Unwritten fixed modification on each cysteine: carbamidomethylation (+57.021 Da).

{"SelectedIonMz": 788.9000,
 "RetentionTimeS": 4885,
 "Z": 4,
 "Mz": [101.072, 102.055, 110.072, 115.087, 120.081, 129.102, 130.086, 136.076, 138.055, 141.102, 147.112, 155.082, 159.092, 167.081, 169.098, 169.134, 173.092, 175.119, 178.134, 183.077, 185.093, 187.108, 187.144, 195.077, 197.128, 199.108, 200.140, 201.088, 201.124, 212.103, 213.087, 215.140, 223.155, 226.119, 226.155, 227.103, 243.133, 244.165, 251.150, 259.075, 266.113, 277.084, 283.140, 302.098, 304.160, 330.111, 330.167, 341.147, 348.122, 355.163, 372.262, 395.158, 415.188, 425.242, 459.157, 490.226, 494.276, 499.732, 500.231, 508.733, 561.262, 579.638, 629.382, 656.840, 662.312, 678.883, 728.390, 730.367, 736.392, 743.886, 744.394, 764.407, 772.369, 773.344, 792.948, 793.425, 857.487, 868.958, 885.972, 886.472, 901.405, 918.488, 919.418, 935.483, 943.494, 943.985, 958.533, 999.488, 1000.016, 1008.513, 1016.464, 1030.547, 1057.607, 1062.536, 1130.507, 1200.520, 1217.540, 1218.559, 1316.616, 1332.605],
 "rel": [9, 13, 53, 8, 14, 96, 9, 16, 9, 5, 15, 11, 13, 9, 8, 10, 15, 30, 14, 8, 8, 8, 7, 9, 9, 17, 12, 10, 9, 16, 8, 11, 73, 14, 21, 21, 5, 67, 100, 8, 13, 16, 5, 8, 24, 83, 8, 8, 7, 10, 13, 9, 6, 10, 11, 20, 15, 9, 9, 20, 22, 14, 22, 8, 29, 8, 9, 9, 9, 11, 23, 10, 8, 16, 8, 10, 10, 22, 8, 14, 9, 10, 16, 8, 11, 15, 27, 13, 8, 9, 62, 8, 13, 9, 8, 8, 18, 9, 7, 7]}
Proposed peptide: HLPNLQTHKENPVLDVVSNPEQTAGEER at M+1
Estimated confidence: high, 90%
Close rivals: none found
Modified residues: none | Molecular formula: C134H215N41O47 | Theoretical neutral mass: 3150.5694 Da | Matched intensity: 39% | Source protein: TP53-binding protein 1 (TP53BP1, Q12888) | Protein positions: 46-73 | Residues the ladder does not order: H1-L2, P3-N11, P12-D15, E21-Q22, G25-E26
Interpreted peaks: 251.150 b2 | 223.155 a2 | 1016.464 y9 | 110.072 H immonium | 175.119 y1 | 662.312 y6 | 304.160 y2 | 561.262 y5 | 868.958 b15++ | 508.733 y9++ | 490.226 y4 | 1217.540 y11 | 919.418 y8 | 773.344 y7-NH3 | 579.638 b15+++ | 102.055 E immonium | 355.163 internal-PEQ | 918.488 b16++ | 425.242 internal-PVLD | 500.231 y9-H2O++ isotope | 901.405 y8-H2O | 499.732 y9-H2O++ | 101.072 Q immonium | 1200.520 y11-NH3 | 656.840 b11++ | 1130.507 y10 | 341.147 internal-ENP | 1316.616 y12 | 415.188 y3-H2O

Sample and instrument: The sample originates from Homo sapiens. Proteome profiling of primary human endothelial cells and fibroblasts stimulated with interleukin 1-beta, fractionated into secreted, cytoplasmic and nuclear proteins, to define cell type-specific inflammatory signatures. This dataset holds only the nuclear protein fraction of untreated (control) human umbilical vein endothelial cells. Sample conditions: strain: primary human umbilical vein endothelial cells (HUVEC); material: cells; extract: nuclear protein fraction; treatment: untreated control; method: Q Exactive, data-dependent label-free. Cleaved with trypsin. Fragmentation used: HCD.